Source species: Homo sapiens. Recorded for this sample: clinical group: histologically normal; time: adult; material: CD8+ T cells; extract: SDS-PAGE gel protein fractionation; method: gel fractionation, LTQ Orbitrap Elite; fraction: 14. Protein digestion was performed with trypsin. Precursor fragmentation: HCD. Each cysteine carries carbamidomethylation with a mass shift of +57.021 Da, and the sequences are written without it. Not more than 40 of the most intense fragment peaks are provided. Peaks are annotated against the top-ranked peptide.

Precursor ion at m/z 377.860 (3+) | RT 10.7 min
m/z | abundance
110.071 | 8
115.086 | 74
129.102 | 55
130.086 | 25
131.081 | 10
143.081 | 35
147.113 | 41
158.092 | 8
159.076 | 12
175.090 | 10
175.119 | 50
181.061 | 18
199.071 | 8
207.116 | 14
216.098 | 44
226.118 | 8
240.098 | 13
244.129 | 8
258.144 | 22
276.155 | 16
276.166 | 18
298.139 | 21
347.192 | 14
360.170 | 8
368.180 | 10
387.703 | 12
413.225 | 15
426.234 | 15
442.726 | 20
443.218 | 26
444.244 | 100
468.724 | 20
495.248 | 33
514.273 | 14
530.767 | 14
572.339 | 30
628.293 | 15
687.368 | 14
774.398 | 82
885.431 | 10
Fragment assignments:
444.24  y4
774.40  y7
115.09  a2
129.10  y1-18
216.10  SQ internal
147.11  y1
143.08  b2
495.25  y9^2+
572.34  y5
443.22  y8-17^2+
130.09  y1-17
258.14  y2-18
298.14  PAE internal
442.73  y8-18^2+
276.16  y2
426.23  y4-18
347.19  y3
530.77  y10^2+
687.37  y6
159.08  AS internal
387.70  y7^2+
131.08  AS-28 internal
885.43  y8-17
244.13  DK internal
Peptide: AASQSDKPAEK
Estimated confidence: almost certain, 99%
PTMs: none | Calculated mass: 1130.5568 Da | Cleavages seen: 9 of 10 | Protein match: Ena/VASP-like protein (EVL, Q9UI08) | Organism: Homo sapiens | Observed mass: 1130.558 Da | Residues the ladder does not order: S3-Q4